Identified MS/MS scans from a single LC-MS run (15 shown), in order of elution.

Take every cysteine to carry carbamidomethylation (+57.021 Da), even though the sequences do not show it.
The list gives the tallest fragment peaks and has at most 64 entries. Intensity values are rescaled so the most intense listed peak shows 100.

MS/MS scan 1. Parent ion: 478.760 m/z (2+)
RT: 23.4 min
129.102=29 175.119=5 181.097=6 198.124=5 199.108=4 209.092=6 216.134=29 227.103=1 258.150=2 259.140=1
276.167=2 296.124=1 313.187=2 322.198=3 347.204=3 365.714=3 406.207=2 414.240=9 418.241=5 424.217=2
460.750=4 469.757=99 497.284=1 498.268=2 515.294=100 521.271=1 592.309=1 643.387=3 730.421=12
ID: EPSKPAATR (confident)
PTMs: none
Molecular formula: C40H69N13O14
Backbone bonds with an ion: 8 of 8
Source protein: Ataxin-1 (ATXN1, P54253)
Location: 762-770
Assigned peaks: 175.119 = y1, 276.167 = y2, 347.204 = y3, 418.241 = y4, 515.294 = y5, 258.150 = y5^2+, 643.387 = y6, 322.198 = y6^2+, 730.421 = y7, 365.714 = y7^2+, 414.240 = y8^2+, 227.103 = b2, 259.140 = y2-NH3, 497.284 = y5-H2O, 498.268 = y5-NH3, 209.092 = b2-H2O, 296.124 = b3-H2O, 424.217 = b4-H2O, 521.271 = b5-H2O, 592.309 = b6-H2O, 199.108 = a2, 469.757 = prec-H2O^2+, 198.124 = internal SK-H2O, 216.134 = internal SK, 313.187 = internal PSK

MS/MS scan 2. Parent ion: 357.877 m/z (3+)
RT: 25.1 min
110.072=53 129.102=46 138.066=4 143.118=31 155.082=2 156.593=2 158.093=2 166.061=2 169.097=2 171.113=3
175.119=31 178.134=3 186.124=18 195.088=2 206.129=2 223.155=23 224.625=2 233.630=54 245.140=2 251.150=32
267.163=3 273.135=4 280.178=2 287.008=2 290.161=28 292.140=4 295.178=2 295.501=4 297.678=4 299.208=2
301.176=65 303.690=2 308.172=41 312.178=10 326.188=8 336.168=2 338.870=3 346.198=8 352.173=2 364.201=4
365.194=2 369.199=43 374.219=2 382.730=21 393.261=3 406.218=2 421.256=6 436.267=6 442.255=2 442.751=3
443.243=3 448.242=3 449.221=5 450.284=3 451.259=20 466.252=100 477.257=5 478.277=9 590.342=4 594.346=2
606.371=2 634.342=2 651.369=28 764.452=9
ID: GLHLGKPGHR (confident)
PTMs: none
Molecular formula: C47H78N18O11
Backbone bonds with an ion: 9 of 9
Source protein: Ataxin-1 (ATXN1, P54253)
Location: 415-424
Assigned peaks: 175.119 = y1, 312.178 = y2, 156.593 = y2^2+, 369.199 = y3, 466.252 = y4, 233.630 = y4^2+, 594.346 = y5, 297.678 = y5^2+, 651.369 = y6, 326.188 = y6^2+, 764.452 = y7, 382.730 = y7^2+, 451.259 = y8^2+, 301.176 = y8^3+, 338.870 = y9^3+, 171.113 = b2, 308.172 = b3, 421.256 = b4, 478.277 = b5, 606.371 = b6, 303.690 = b6^2+, 158.093 = y1-NH3, 352.173 = y3-NH3, 448.242 = y4-H2O, 449.221 = y4-NH3, 634.342 = y6-NH3, 374.219 = y7-NH3^2+, 290.161 = b3-H2O, 295.178 = b6-NH3^2+, 143.118 = a2, 280.178 = a3, 393.261 = a4, 450.284 = a5, 155.082 = internal PG, 186.124 = internal GK, 195.088 = internal GH, 223.155 = internal LH-CO, 251.150 = internal LH, 292.140 = internal PGH, 299.208 = internal LGK, 436.267 = internal HLGK, 110.072 = Imm-H

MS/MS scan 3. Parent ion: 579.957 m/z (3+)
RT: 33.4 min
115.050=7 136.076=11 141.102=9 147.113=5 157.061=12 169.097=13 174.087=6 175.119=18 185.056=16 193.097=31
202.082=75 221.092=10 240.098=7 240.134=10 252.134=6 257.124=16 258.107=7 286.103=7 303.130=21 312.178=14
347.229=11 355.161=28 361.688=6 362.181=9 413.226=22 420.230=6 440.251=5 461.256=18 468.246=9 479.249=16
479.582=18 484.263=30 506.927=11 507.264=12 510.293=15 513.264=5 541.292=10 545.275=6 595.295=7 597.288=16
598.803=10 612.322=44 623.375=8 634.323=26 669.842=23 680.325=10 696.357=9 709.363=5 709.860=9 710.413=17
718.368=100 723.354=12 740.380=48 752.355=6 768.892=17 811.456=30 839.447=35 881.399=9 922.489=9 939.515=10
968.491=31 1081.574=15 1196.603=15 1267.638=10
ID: SNTPAADLEVQQATHR (confident)
PTMs: none
Molecular formula: C71H116N24O27
Backbone bonds with an ion: 14 of 15
Source protein: Ataxin-1 (ATXN1, P54253)
Location: 388-403
Assigned peaks: 175.119 = y1, 312.178 = y2, 413.226 = y3, 484.263 = y4, 612.322 = y5, 740.380 = y6, 839.447 = y7, 420.230 = y7^2+, 968.491 = y8, 1081.574 = y9, 541.292 = y9^2+, 1196.603 = y10, 598.803 = y10^2+, 1267.638 = y11, 634.323 = y11^2+, 669.842 = y12^2+, 718.368 = y13^2+, 479.249 = y13^3+, 768.892 = y14^2+, 202.082 = b2, 303.130 = b3, 595.295 = y5-NH3, 723.354 = y6-NH3, 361.688 = y6-H2O^2+, 362.181 = y6-NH3^2+, 709.363 = y13-H2O^2+, 709.860 = y13-NH3^2+, 185.056 = b2-NH3, 286.103 = b3-NH3, 752.355 = b8-H2O, 881.399 = b9-H2O, 174.087 = a2, 141.102 = internal PA-CO, 169.097 = internal PA, 240.134 = internal PAA, 257.124 = internal QQ, 258.107 = internal AAD, 355.161 = internal PAAD, 468.246 = internal PAADL, 597.288 = internal PAADLE, 479.582 = y13^3+ 13C

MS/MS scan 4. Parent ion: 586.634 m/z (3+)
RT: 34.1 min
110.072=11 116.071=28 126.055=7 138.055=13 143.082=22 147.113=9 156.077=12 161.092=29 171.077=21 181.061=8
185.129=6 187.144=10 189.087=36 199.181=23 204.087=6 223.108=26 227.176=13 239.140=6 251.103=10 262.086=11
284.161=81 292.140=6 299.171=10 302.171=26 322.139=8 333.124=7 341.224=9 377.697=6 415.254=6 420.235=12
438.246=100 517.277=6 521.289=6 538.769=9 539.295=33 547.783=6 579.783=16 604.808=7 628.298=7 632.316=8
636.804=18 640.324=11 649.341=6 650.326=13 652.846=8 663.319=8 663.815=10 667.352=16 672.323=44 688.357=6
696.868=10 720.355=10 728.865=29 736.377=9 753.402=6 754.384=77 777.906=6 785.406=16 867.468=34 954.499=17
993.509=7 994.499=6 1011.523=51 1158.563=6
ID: STLLANM[Oxidation]GSLSQTPGHK (confident)
PTMs: oxidation on M7
Molecular formula: C73H124N22O26S
Backbone bonds with an ion: 13 of 16
Source protein: Ataxin-1 (ATXN1, P54253)
Location: 178-194
Assigned peaks: 147.113 = y1, 438.246 = y4, 539.295 = y5, 667.352 = y6, 754.384 = y7, 377.697 = y7^2+, 867.468 = y8, 954.499 = y9, 1011.523 = y10, 1158.563 = y11, 579.783 = y11^2+, 636.804 = y12^2+, 672.323 = y13^2+, 728.865 = y14^2+, 785.406 = y15^2+, 189.087 = b2, 302.171 = b3, 415.254 = b4, 420.235 = y4-H2O, 649.341 = y6-H2O, 650.326 = y6-NH3, 736.377 = y7-H2O, 993.509 = y10-H2O, 994.499 = y10-NH3, 547.783 = y11-CH4SO^2+, 604.808 = y12-CH4SO^2+, 640.324 = y13-CH4SO^2+, 663.319 = y13-H2O^2+, 663.815 = y13-NH3^2+, 696.868 = y14-CH4SO^2+, 720.355 = y14-NH3^2+, 171.077 = b2-H2O, 284.161 = b3-H2O, 161.092 = a2, 185.129 = internal LA, 199.181 = internal LL-CO, 227.176 = internal LL, 262.086 = internal NM[Oxidation], 292.140 = internal PGH, 299.171 = internal LAN, 333.124 = internal ANM[Oxidation], 110.072 = Imm-H

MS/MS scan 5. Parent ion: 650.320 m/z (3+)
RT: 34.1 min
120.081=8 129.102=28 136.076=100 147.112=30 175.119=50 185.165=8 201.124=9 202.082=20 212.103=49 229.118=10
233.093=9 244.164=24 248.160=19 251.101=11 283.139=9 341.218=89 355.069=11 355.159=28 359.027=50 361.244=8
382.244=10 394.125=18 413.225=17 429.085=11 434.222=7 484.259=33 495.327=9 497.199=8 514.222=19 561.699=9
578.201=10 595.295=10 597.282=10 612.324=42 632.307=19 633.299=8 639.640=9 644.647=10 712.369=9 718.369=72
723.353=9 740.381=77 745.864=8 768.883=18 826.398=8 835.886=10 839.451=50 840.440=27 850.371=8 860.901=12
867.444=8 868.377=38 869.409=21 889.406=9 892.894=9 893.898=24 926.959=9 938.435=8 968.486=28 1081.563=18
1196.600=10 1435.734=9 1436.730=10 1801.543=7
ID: PNSNTPAADLEVQQATHR (confident)
PTMs: none
Molecular formula: C80H129N27O30
Backbone bonds with an ion: 12 of 17
Source protein: Ataxin-1 (ATXN1, P54253)
Location: 386-403
Assigned peaks: 175.119 = y1, 413.225 = y3, 484.259 = y4, 612.324 = y5, 740.381 = y6, 839.451 = y7, 968.486 = y8, 1081.563 = y9, 1196.600 = y10, 1435.734 = y13, 718.369 = y13^2+, 768.883 = y14^2+, 212.103 = b2, 514.222 = b5, 868.377 = b9, 595.295 = y5-NH3, 723.353 = y6-NH3, 860.901 = y16-NH3^2+, 497.199 = b5-NH3, 850.371 = b9-H2O, 644.647 = prec-NH3^3+, 201.124 = internal DL-CO, 202.082 = internal NS, 229.118 = internal DL, 355.159 = internal PAAD, 1436.730 = y13 13C

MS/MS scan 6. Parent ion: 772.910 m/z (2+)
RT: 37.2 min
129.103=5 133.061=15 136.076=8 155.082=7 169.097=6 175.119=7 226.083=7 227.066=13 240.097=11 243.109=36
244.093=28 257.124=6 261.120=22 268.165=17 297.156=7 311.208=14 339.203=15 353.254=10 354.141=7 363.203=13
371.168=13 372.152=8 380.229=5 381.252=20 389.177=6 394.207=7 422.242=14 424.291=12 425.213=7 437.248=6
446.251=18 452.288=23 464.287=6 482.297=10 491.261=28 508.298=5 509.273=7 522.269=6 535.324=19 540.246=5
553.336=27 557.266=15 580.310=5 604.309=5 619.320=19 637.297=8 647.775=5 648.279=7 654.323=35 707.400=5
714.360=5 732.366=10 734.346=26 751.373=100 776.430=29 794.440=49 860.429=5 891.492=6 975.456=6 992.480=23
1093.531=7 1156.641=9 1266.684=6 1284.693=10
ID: APGLITPGSPPPAQQN (confident)
PTMs: none
Molecular formula: C68H109N19O22
Backbone bonds with an ion: 11 of 15
Source protein: Ataxin-1 (ATXN1, P54253)
Location: 230-245
Assigned peaks: 133.061 = y1, 261.120 = y2, 389.177 = y3, 557.266 = y5, 654.323 = y6, 751.373 = y7, 992.480 = y10, 1093.531 = y11, 169.097 = b2, 339.203 = b4, 452.288 = b5, 553.336 = b6, 707.400 = b8, 794.440 = b9, 891.492 = b10, 1156.641 = b13, 1284.693 = b14, 243.109 = y2-H2O, 244.093 = y2-NH3, 371.168 = y3-H2O, 372.152 = y3-NH3, 540.246 = y5-NH3, 637.297 = y6-NH3, 734.346 = y7-NH3, 975.456 = y10-NH3, 535.324 = b6-H2O, 776.430 = b9-H2O, 1266.684 = b14-H2O, 311.208 = a4, 424.291 = a5, 155.082 = internal PG, 257.124 = internal QQ, 268.165 = internal PGL, 297.156 = internal PAQ, 363.203 = internal PPPA, 381.252 = internal PGLI, 394.207 = internal PPAQ, 425.213 = internal PAQQ, 482.297 = internal PGLIT, 491.261 = internal PPPAQ, 522.269 = internal PPAQQ, 619.320 = internal PPPAQQ

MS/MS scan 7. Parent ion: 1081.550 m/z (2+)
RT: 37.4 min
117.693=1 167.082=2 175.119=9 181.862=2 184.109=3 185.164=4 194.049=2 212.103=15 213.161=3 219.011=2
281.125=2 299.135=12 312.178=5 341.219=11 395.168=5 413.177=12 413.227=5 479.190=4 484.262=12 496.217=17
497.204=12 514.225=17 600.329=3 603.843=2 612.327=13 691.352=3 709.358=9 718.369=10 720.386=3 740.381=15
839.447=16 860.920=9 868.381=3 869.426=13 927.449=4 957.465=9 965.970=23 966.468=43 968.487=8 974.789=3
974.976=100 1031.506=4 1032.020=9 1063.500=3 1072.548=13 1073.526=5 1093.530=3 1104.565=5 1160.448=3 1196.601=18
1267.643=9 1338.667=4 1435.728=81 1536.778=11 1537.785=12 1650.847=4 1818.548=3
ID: VLPNSNTPAADLEVQQATHR selected as M+1 (fairly confident)
PTMs: none
Molecular formula: C91H149N29O32
Backbone bonds with an ion: 16 of 19
Source protein: Ataxin-1 (ATXN1, P54253)
Location: 384-403
Assigned peaks: 175.119 = y1, 312.178 = y2, 413.227 = y3, 484.262 = y4, 612.327 = y5, 740.381 = y6, 839.447 = y7, 968.487 = y8, 1196.601 = y10, 1267.643 = y11, 1338.667 = y12, 1435.728 = y13, 718.369 = y13^2+, 1536.778 = y14, 869.426 = y16^2+, 974.976 = y18^2+, 1031.506 = y19^2+, 213.161 = b2, 860.920 = y16-NH3^2+, 965.970 = y18-H2O^2+, 966.468 = y18-NH3^2+, 709.358 = b7-NH3, 1063.500 = b11-NH3, 185.164 = a2, 1072.548 = prec-NH3^2+, 184.109 = internal PN-CO, 212.103 = internal PN, 281.125 = internal PNS-H2O, 299.135 = internal PNS, 413.177 = internal PNSN, 514.225 = internal PNSNT, 1537.785 = y14 13C

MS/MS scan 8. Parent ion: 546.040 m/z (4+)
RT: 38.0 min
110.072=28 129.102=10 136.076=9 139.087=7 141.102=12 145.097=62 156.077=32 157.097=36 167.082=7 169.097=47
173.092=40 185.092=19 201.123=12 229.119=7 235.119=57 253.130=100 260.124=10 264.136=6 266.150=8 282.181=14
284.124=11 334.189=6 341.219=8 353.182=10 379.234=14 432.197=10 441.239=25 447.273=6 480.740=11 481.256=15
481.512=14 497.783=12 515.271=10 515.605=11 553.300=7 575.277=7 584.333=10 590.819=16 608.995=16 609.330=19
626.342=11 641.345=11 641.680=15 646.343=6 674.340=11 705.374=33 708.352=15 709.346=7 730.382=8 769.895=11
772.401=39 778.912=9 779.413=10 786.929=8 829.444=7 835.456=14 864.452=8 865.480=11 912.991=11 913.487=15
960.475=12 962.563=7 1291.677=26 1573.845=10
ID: TASPPAIPVHLHPHQTMIPH (fairly confident)
PTMs: none
Molecular formula: C99H153N29O25S
Backbone bonds with an ion: 8 of 19
Source protein: Ataxin-1 (ATXN1, P54253)
Location: 260-279
Assigned peaks: 156.077 = y1, 253.130 = y2, 960.475 = y8, 480.740 = y8^2+, 674.340 = y11^2+, 772.401 = y13^2+, 515.271 = y13^3+, 912.991 = y16^2+, 608.995 = y16^3+, 641.345 = y17^3+, 173.092 = b2, 260.124 = b3, 235.119 = y2-H2O, 708.352 = y6-H2O, 145.097 = a2, 266.150 = internal PPA, 282.181 = internal PAI, 334.189 = internal PVH, 353.182 = internal ASPP, 379.234 = internal PPAI, 447.273 = internal IPVH, 584.333 = internal PVHLH, 110.072 = Imm-H, 515.605 = y13^3+ 13C, 609.330 = y16^3+ 13C, 641.680 = y17^3+ 13C, 913.487 = y16^2+ 13C

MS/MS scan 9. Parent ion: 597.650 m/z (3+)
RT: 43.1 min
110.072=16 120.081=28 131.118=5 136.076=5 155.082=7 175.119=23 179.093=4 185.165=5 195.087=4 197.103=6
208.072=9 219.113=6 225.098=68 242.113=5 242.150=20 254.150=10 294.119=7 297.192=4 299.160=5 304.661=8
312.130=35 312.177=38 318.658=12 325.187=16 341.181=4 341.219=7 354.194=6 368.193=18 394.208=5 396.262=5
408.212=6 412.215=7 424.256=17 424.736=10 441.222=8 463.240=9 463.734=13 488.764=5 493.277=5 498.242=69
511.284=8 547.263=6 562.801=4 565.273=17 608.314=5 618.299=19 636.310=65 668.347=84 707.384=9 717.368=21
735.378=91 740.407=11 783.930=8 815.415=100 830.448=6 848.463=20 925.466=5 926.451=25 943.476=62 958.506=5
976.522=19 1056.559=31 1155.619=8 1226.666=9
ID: SHSPGVAVIQFAVGEHR (confident)
PTMs: none
Molecular formula: C79H123N25O23
Backbone bonds with an ion: 13 of 16
Source protein: Ataxin-1 (ATXN1, P54253)
Location: 621-637
Assigned peaks: 175.119 = y1, 312.177 = y2, 441.222 = y3, 498.242 = y4, 299.160 = y5^2+, 668.347 = y6, 815.415 = y7, 408.212 = y7^2+, 943.476 = y8, 1056.559 = y9, 1155.619 = y10, 1226.666 = y11, 740.407 = y14^2+, 783.930 = y15^2+, 225.098 = b2, 312.130 = b3, 565.273 = b6, 636.310 = b7, 318.658 = b7^2+, 735.378 = b8, 368.193 = b8^2+, 848.463 = b9, 424.736 = b9^2+, 976.522 = b10, 488.764 = b10^2+, 925.466 = y8-H2O, 926.451 = y8-NH3, 463.240 = y8-H2O^2+, 294.119 = b3-H2O, 547.263 = b6-H2O, 618.299 = b7-H2O, 717.368 = b8-H2O, 830.448 = b9-H2O, 958.506 = b10-H2O, 197.103 = a2, 608.314 = a7, 707.384 = a8, 155.082 = internal PG, 219.113 = internal FA, 242.113 = internal SPG, 242.150 = internal IQ, 254.150 = internal PGV, 325.187 = internal PGVA, 341.181 = internal SPGV, 341.219 = internal VIQ, 424.256 = internal PGVAV, 110.072 = Imm-H, 120.081 = Imm-F

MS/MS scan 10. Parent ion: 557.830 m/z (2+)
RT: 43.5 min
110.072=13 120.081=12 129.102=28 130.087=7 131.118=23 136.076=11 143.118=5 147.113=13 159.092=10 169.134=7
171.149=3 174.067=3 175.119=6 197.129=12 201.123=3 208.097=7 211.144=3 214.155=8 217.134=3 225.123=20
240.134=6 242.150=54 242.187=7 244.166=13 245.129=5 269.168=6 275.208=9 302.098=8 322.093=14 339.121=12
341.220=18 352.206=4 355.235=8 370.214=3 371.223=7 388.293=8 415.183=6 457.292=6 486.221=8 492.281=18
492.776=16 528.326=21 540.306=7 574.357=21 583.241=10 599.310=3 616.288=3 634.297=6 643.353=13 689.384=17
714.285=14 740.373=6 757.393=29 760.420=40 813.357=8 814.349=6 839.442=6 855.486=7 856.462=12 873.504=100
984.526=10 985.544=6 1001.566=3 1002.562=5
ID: IQLAN[Deamidated]GELKK (confident)
PTMs: deamidation on N5
Molecular formula: C49H87N13O16
Backbone bonds with an ion: 8 of 9
Source protein: Ataxin-1 (ATXN1, P54253)
Location: 580-589
Assigned peaks: 147.113 = y1, 275.208 = y2, 388.293 = y3, 574.357 = y5, 689.384 = y6, 760.420 = y7, 873.504 = y8, 1001.566 = y9, 242.150 = b2, 355.235 = b3, 129.102 = y1-H2O, 130.087 = y1-NH3, 492.281 = y9-H2O^2+, 492.776 = y9-NH3^2+, 225.123 = b2-NH3, 214.155 = a2, 242.187 = internal LK, 302.098 = internal N[Deamidated]GE, 415.183 = internal N[Deamidated]GEL

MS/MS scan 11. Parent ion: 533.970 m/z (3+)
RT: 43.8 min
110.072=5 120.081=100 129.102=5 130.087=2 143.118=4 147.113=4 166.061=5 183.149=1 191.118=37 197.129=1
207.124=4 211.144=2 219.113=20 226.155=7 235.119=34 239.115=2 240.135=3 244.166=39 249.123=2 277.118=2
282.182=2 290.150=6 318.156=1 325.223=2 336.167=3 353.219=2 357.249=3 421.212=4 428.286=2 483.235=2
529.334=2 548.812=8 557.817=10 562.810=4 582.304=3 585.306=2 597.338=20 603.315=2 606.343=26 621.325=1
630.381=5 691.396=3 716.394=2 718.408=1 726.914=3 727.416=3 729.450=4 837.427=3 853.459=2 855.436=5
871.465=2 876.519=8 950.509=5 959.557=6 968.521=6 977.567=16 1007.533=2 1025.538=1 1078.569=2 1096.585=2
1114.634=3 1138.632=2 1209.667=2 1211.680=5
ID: FAAVPHTFVTTALPK (confident)
PTMs: none
Molecular formula: C77H118N18O19
Backbone bonds with an ion: 14 of 14
Source protein: Ataxin-1 (ATXN1, P54253)
Location: 515-529
Assigned peaks: 147.113 = y1, 244.166 = y2, 357.249 = y3, 428.286 = y4, 529.334 = y5, 630.381 = y6, 729.450 = y7, 876.519 = y8, 977.567 = y9, 1114.634 = y10, 557.817 = y10^2+, 1211.680 = y11, 606.343 = y11^2+, 691.396 = y13^2+, 726.914 = y14^2+, 219.113 = b2, 290.150 = b3, 129.102 = y1-H2O, 130.087 = y1-NH3, 226.155 = y2-H2O, 959.557 = y9-H2O, 548.812 = y10-H2O^2+, 597.338 = y11-H2O^2+, 718.408 = y14-NH3^2+, 191.118 = a2, 183.149 = internal LP-CO, 197.129 = internal VP, 207.124 = internal PH-CO, 211.144 = internal LP, 235.119 = internal PH, 239.115 = internal HT, 249.123 = internal TF, 282.182 = internal ALP, 318.156 = internal PHT-H2O, 336.167 = internal PHT, 483.235 = internal PHTF, 582.304 = internal PHTFV, 110.072 = Imm-H, 120.081 = Imm-F, 727.416 = y14^2+ 13C

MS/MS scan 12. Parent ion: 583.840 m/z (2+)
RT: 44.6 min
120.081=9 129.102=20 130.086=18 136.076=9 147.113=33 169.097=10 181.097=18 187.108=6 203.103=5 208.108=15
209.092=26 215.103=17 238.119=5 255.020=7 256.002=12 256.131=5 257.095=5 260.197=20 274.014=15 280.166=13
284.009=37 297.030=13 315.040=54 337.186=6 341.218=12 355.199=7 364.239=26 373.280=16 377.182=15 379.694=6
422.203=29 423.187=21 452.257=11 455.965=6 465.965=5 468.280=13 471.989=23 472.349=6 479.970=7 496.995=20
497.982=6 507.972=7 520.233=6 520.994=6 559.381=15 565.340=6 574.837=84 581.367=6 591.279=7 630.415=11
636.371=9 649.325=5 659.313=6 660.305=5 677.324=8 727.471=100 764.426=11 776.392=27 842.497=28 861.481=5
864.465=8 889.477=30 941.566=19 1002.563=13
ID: QPVDPASVLLK (confident)
PTMs: none
Molecular formula: C53H91N13O16
Backbone bonds with an ion: 9 of 10
Source protein: Ataxin-1 (ATXN1, P54253)
Location: 699-709
Assigned peaks: 147.113 = y1, 260.197 = y2, 373.280 = y3, 472.349 = y4, 559.381 = y5, 630.415 = y6, 727.471 = y7, 364.239 = y7^2+, 842.497 = y8, 941.566 = y9, 129.102 = y1-H2O, 130.086 = y1-NH3, 208.108 = b2-H2O, 209.092 = b2-NH3, 422.203 = b4-H2O, 423.187 = b4-NH3, 591.279 = b6-NH3, 677.324 = b7-H2O, 776.392 = b8-H2O, 889.477 = b9-H2O, 1002.563 = b10-H2O, 574.837 = prec-H2O^2+, 169.097 = internal PA, 187.108 = internal SV, 215.103 = internal VD, 238.119 = internal PAS-H2O, 256.131 = internal PAS, 355.199 = internal PASV, 468.280 = internal PASVL, 581.367 = internal PASVLL

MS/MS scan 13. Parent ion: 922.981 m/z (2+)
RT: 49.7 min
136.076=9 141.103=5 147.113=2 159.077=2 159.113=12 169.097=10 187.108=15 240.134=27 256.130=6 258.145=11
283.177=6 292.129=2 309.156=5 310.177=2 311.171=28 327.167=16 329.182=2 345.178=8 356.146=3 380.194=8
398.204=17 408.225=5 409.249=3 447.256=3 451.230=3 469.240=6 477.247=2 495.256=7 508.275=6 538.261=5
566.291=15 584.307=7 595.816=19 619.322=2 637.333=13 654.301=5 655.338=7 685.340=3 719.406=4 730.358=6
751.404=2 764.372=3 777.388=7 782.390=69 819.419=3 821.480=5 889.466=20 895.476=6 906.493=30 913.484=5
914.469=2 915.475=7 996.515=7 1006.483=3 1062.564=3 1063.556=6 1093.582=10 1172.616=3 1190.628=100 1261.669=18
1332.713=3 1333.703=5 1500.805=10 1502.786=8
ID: SVASPAAAPPTLPPYFMK (confident)
PTMs: none
Molecular formula: C87H133N19O23S
Backbone bonds with an ion: 12 of 17
Source protein: Ataxin-1 (ATXN1, P54253)
Location: 559-576
Assigned peaks: 147.113 = y1, 685.340 = y5, 782.390 = y6, 895.476 = y7, 996.515 = y8, 1093.582 = y9, 1190.628 = y10, 595.816 = y10^2+, 1261.669 = y11, 1332.713 = y12, 1500.805 = y14, 187.108 = b2, 258.145 = b3, 345.178 = b4, 584.307 = b7, 655.338 = b8, 1172.616 = y10-H2O, 169.097 = b2-H2O, 240.134 = b3-H2O, 327.167 = b4-H2O, 495.256 = b6-H2O, 566.291 = b7-H2O, 637.333 = b8-H2O, 159.113 = a2, 914.469 = prec-NH3^2+, 159.077 = internal AS, 256.130 = internal ASP, 311.171 = internal PAAA, 408.225 = internal PAAAP, 409.249 = internal PPTL, 136.076 = Imm-Y

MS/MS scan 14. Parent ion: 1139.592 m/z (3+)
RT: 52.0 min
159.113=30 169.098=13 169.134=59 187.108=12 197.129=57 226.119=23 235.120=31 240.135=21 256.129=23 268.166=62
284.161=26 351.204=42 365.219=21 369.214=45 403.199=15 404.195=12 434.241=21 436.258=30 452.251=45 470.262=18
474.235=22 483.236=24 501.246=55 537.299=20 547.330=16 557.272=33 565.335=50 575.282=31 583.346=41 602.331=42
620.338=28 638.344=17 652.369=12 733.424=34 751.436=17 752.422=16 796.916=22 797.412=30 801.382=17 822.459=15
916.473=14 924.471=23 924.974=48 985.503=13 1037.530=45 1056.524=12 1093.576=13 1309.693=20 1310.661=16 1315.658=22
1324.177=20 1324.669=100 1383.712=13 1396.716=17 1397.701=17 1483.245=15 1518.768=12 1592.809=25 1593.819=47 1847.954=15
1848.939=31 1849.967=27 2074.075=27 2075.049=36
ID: SVPVATTLPAAYATPQPGTPVSPVQ[Deamidated]YAHLPHTF (fairly confident)
PTMs: deamidation on Q25
Molecular formula: C159H238N38O46
Backbone bonds with an ion: 11 of 32
Source protein: Ataxin-1 (ATXN1, P54253)
Location: 95-127
Assigned peaks: 404.195 = y3, 501.246 = y4, 985.503 = y8, 1310.661 = y11, 1397.701 = y12, 1593.819 = y14, 797.412 = y14^2+, 1848.939 = y17, 924.974 = y17^2+, 1037.530 = y19^2+, 1324.669 = y25^2+, 187.108 = b2, 284.161 = b3, 483.236 = y4-H2O, 1315.658 = y25-H2O^2+, 169.098 = b2-H2O, 365.219 = b4-H2O, 436.258 = b5-H2O, 751.436 = b8-H2O, 159.113 = a2, 240.135 = internal PAA, 256.129 = internal PGT, 268.166 = internal PVA, 369.214 = internal PVAT, 403.199 = internal PAAY, 452.251 = internal PGTPV, 470.262 = internal PVATT, 474.235 = internal PAAYA, 575.282 = internal PAAYAT, 583.346 = internal PVATTL

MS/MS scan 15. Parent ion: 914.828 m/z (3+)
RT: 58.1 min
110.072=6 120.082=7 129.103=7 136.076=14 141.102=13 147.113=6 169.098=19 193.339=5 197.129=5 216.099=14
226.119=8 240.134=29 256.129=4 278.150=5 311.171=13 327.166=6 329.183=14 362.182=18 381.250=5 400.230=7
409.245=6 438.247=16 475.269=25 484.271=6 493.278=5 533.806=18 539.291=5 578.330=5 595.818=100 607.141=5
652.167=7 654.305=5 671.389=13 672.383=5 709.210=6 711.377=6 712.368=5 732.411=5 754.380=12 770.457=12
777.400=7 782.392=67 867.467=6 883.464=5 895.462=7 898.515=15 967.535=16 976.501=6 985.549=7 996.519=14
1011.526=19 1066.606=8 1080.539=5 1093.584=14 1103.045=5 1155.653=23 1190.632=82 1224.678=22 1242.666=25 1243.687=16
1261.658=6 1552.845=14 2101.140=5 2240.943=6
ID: [Gln->pyro-Glu]-QIHLPVVQSVASPAAAPPTLPPYFMK (confident)
PTMs: cyclisation to pyroglutamate on the N-terminus
Molecular formula: C130H200N30O33S
Backbone bonds with an ion: 14 of 25
Source protein: Ataxin-1 (ATXN1, P54253)
Location: 551-576
Assigned peaks: 147.113 = y1, 278.150 = y2, 782.392 = y6, 996.519 = y8, 1093.584 = y9, 1190.632 = y10, 595.818 = y10^2+, 1261.658 = y11, 362.182 = b3, 475.269 = b4, 671.389 = b6, 770.457 = b7, 898.515 = b8, 985.549 = b9, 493.278 = b9^2+, 1155.653 = b11, 578.330 = b11^2+, 1552.845 = b16, 129.103 = y1-H2O, 967.535 = b9-H2O, 484.271 = b9-H2O^2+, 1066.606 = b10-H2O, 533.806 = b10-H2O^2+, 1224.678 = b12-H2O, 732.411 = b15-H2O^2+, 197.129 = a2, 141.102 = internal PA-CO, 169.098 = internal PA, 216.099 = internal QS, 240.134 = internal PAA, 256.129 = internal ASP, 311.171 = internal PAAA, 327.166 = internal ASPA, 409.245 = internal PPTL, 110.072 = Imm-H, 120.082 = Imm-F, 136.076 = Imm-Y

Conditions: Origin (species): Homo sapiens. Precursor fragmentation: HCD.